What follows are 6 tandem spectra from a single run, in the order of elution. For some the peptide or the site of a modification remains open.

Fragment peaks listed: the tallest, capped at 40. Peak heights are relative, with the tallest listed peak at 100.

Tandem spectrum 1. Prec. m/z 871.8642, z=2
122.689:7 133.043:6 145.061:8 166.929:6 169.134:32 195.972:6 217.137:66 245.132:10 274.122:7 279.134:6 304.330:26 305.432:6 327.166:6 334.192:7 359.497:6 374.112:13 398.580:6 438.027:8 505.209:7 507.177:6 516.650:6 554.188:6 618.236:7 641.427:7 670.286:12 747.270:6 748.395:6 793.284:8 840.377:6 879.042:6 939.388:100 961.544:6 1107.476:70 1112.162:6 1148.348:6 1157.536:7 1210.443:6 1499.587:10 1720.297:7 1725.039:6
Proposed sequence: IMSGSC[+57.0215]PAPGDC[+57.0215]SFEK [high, 85%]; else anything else [very low, 15%]
Share of listed intensity explained: 52%
Cleavages seen: 4 of 15
Peak labels:
122.689 7 unassigned
133.043 6 immonium C(cam)
145.061 8 internal SG
166.929 6 unassigned
169.134 32 unassigned
195.972 6 unassigned
217.137 66 a2
245.132 10 b2
274.122 7 unassigned
279.134 6 unassigned
304.330 26 unassigned
305.432 6 unassigned
327.166 6 unassigned
334.192 7 unassigned
359.497 6 unassigned
374.112 13 unassigned
398.580 6 unassigned
438.027 8 unassigned
505.209 7 unassigned
507.177 6 unassigned
516.650 6 unassigned
554.188 6 unassigned
618.236 7 b6-H2O
641.427 7 unassigned
670.286 12 y5
747.270 6 unassigned
748.395 6 unassigned
793.284 8 unassigned
840.377 6 unassigned
879.042 6 unassigned
939.388 100 y8
961.544 6 unassigned
1107.476 70 y10
1112.162 6 unassigned
1148.348 6 unassigned
1157.536 7 unassigned
1210.443 6 unassigned
1499.587 10 unassigned
1720.297 7 unassigned
1725.039 6 unassigned

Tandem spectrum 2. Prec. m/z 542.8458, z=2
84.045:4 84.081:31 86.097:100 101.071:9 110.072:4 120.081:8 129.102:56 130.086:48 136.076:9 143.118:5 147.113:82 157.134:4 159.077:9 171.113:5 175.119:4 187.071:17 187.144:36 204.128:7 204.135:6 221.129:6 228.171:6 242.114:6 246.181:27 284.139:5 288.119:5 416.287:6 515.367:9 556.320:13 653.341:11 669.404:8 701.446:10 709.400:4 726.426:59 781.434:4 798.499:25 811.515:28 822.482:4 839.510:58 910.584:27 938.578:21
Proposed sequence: RQISALVAVK [moderate, 75%]; else anything else [very low, 25%]
Peak labels:
84.045 4 immonium Q-NH3
84.081 31 immonium K-NH3
86.097 100 immonium L/I
101.071 9 immonium Q
110.072 4 unassigned
120.081 8 unassigned
129.102 56 y1-H2O
130.086 48 y1-NH3
136.076 9 unassigned
143.118 5 internal VA-CO
147.113 82 y1
157.134 4 unassigned
159.077 9 internal SA
171.113 5 internal VA
175.119 4 unassigned
187.071 17 unassigned
187.144 36 unassigned
204.128 7 unassigned
204.135 6 unassigned
221.129 6 unassigned
228.171 6 y2-H2O
242.114 6 unassigned
246.181 27 y2
284.139 5 unassigned
288.119 5 unassigned
416.287 6 y4
515.367 9 unassigned
556.320 13 b5
653.341 11 unassigned
669.404 8 b6
701.446 10 unassigned
709.400 4 unassigned
726.426 59 unassigned
781.434 4 unassigned
798.499 25 unassigned
811.515 28 a8
822.482 4 b8-NH3
839.510 58 b8
910.584 27 a9
938.578 21 b9

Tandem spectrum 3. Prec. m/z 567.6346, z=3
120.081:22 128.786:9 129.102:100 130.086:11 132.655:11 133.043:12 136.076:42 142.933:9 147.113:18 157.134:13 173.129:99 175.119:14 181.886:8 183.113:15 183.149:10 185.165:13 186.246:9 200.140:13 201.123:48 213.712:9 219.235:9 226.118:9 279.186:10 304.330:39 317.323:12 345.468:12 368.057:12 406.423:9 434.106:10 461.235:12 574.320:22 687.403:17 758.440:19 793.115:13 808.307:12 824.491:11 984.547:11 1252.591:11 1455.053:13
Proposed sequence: no peptide assigned

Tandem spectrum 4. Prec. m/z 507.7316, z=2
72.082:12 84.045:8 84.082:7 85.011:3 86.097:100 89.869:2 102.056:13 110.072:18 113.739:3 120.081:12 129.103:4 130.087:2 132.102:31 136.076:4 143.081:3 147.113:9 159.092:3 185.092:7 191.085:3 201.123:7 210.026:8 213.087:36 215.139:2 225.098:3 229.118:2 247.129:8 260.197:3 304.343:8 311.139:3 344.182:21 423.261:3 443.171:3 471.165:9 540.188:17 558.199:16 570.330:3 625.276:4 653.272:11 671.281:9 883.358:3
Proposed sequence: SMDHSIPDL [high, 90%]
Share of listed intensity explained: 72%
Cleavages seen: 5 of 8
Peak labels:
72.082 12 unassigned
84.045 8 unassigned
84.082 7 unassigned
85.011 3 unassigned
86.097 100 immonium L/I
89.869 2 unassigned
102.056 13 unassigned
110.072 18 immonium H
113.739 3 unassigned
120.081 12 unassigned
129.103 4 unassigned
130.087 2 unassigned
132.102 31 y1
136.076 4 unassigned
143.081 3 unassigned
147.113 9 unassigned
159.092 3 unassigned
185.092 7 internal PD-CO
191.085 3 a2
201.123 7 internal SI
210.026 8 unassigned
213.087 36 internal PD
215.139 2 unassigned
225.098 3 internal HS
229.118 2 y2-H2O
247.129 8 y2
260.197 3 unassigned
304.343 8 unassigned
311.139 3 unassigned
344.182 21 y3
423.261 3 unassigned
443.171 3 a4
471.165 9 b4
540.188 17 b5-H2O
558.199 16 b5
570.330 3 unassigned
625.276 4 unassigned
653.272 11 b6-H2O
671.281 9 b6
883.358 3 b8

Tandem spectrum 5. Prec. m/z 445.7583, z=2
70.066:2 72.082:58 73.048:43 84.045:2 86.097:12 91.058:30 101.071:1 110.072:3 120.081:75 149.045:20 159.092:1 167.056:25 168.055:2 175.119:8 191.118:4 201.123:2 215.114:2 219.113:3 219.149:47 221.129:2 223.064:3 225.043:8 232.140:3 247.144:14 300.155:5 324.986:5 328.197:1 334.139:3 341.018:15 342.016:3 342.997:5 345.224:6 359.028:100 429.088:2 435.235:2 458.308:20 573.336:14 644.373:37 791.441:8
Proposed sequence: FVEGLLGR [high, 85%]; else anything else [very low, 15%]
Share of listed intensity explained: 49%
Cleavages seen: 5 of 7
Peak labels:
70.066 2 unassigned
72.082 58 immonium V
73.048 43 unassigned
84.045 2 immonium E-H2O
86.097 12 immonium L/I
91.058 30 unassigned
101.071 1 unassigned
110.072 3 unassigned
120.081 75 immonium F
149.045 20 unassigned
159.092 1 unassigned
167.056 25 unassigned
168.055 2 unassigned
175.119 8 y1
191.118 4 unassigned
201.123 2 unassigned
215.114 2 y2-NH3
219.113 3 unassigned
219.149 47 a2
221.129 2 unassigned
223.064 3 unassigned
225.043 8 unassigned
232.140 3 y2
247.144 14 b2
300.155 5 internal EGL
324.986 5 unassigned
328.197 1 y3-NH3
334.139 3 unassigned
341.018 15 unassigned
342.016 3 unassigned
342.997 5 unassigned
345.224 6 y3
359.028 100 unassigned
429.088 2 unassigned
435.235 2 unassigned
458.308 20 y4
573.336 14 unassigned
644.373 37 y6
791.441 8 unassigned

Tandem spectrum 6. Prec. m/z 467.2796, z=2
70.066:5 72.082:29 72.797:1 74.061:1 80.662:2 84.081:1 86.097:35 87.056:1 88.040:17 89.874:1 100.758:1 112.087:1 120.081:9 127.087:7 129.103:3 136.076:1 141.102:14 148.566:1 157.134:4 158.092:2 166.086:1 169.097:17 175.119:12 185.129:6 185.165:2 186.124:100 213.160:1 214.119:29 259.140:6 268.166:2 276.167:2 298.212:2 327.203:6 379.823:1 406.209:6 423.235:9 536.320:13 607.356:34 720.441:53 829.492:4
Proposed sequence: unassigned

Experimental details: Digestion: trypsin. Instrument of acquisition: Q Exactive.